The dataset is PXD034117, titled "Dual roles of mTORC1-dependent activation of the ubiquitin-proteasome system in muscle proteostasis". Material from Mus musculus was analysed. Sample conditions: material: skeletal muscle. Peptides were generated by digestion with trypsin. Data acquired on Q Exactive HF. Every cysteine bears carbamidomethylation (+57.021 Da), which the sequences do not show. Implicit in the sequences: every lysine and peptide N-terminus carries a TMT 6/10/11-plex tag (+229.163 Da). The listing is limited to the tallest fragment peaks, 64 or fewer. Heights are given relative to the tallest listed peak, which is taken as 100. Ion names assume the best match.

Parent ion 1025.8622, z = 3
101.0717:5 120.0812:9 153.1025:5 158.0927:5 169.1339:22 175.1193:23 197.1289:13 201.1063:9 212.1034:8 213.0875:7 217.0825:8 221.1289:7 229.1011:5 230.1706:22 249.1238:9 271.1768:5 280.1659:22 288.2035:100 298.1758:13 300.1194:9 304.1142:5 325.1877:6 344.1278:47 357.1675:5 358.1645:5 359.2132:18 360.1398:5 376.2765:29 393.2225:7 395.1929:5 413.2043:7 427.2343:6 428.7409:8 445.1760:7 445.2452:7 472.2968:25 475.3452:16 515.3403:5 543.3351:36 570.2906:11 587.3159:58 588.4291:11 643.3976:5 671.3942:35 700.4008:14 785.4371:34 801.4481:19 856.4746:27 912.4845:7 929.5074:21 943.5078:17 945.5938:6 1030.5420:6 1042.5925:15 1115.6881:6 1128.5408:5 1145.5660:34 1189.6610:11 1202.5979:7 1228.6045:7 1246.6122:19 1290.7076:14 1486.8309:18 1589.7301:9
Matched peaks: {"immonium Q": 101.0717, "immonium F": 120.0812, "y1-NH3": 158.0927, "internal PV-CO": 169.1339, "y1": 175.1193, "internal PV": 197.1289, "internal PM-CO": 201.1063, "internal DP": 213.0875, "internal DT": 217.0825, "internal TF-CO": 221.1289, "internal PM": 229.1011, "cleaved tag": 230.1706, "internal TF": 249.1238, "y2-NH3": 271.1768, "internal PVT-H2O": 280.1659, "y2": 288.2035, "internal PVT": 298.1758, "internal PSD": 300.1194, "internal SDT": 304.1142, "internal PMD": 344.1278, "b1": 359.2132, "internal DPVT": 413.2043, "internal LAQN": 427.2343, "internal DTPM": 445.1760, "internal PVTF": 445.2452, "b2": 472.2968, "a3": 515.3403, "b3": 543.3351, "y5-NH3": 570.2906, "y5": 587.3159, "a4": 643.3976, "b4": 671.3942, "y6": 700.4008, "b5": 785.4371, "y7": 801.4481, "b6": 856.4746, "y8-NH3": 912.4845, "y8": 929.5074, "b7": 943.5078, "b8": 1030.5420, "y9": 1042.5925, "b9-NH3": 1128.5408, "b9": 1145.5660, "y10": 1189.6610, "b10-H2O": 1228.6045, "b10": 1246.6122, "y11": 1290.7076, "y13": 1486.8309, "b13": 1589.7301}
Sequences that fit:
- ELAQNASSDTPMDPVTFIQTLPSDLR, probability 99%
PTMs: only the fixed ones
Formula: C130[13C]4H216N33[15N]O46S
Monoisotopic mass: 3074.5433 Da
Error: +7.0 ppm
Bond coverage: 20 of 25
Protein's organism: Mus musculus
Observed mass: 3074.565 Da
Order not shown by the fragments: P11-D13, P14-V15, P22-D24